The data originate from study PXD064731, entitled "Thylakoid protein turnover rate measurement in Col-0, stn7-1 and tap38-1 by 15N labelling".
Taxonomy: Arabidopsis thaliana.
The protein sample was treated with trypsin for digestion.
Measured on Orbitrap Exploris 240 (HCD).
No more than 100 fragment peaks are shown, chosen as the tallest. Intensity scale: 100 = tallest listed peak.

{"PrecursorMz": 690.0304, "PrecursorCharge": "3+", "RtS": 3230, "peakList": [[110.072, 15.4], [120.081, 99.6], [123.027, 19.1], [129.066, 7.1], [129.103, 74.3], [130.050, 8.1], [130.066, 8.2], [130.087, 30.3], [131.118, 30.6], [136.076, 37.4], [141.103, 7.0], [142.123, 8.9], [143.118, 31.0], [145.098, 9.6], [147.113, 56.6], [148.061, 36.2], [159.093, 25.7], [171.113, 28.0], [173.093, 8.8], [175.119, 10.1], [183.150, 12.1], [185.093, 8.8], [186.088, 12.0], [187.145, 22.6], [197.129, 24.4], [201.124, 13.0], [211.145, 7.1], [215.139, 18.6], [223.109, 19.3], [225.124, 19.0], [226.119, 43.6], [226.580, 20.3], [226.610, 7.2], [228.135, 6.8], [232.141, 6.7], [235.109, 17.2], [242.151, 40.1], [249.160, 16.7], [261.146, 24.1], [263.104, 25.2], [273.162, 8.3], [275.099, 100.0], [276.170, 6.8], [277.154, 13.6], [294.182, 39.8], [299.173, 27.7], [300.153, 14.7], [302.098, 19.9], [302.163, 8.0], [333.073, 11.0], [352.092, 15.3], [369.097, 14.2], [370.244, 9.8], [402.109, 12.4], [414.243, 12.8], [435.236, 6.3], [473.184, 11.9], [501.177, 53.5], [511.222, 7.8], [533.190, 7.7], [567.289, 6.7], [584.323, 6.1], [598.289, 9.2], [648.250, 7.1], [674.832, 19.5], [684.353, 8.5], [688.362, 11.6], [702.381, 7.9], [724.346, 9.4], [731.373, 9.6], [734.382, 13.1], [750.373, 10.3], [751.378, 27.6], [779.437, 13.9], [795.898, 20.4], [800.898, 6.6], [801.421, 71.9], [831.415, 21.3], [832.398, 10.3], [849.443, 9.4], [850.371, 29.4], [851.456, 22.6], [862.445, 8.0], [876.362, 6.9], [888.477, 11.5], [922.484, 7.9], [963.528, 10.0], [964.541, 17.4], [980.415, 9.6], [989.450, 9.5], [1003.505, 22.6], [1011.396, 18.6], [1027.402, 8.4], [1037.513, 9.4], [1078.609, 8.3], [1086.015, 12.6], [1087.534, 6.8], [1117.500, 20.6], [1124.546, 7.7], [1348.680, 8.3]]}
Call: (pyro)-QINKPRPVDDSDLEAIFK - confident, 99%
Mods: cyclisation to pyroglutamate on the N-terminus | Molecular formula: C92H146N24O30 | Mass error: +2.8 ppm | Neutral mass: 2067.069 Da
Labelled peaks:
| m/z | ion |
|---|---|
| 120.081 | immonium F |
| 129.103 | y1-H2O |
| 130.087 | y1-NH3 |
| 147.113 | y1 |
| 197.129 | a2 |
| 225.124 | b2 |
| 276.170 | y2-H2O |
| 277.154 | y2-NH3 |
| 294.182 | y2 |
| 674.832 | b12^2 |
| 684.353 | p-NH3^3 |
| 731.373 | b13^2 |
| 795.898 | b14^2 |
| 801.421 | y14^2 |
| 831.415 | b15^2 |
| 922.484 | y8 |
| 1037.513 | y9 |
| 1348.680 | y12 |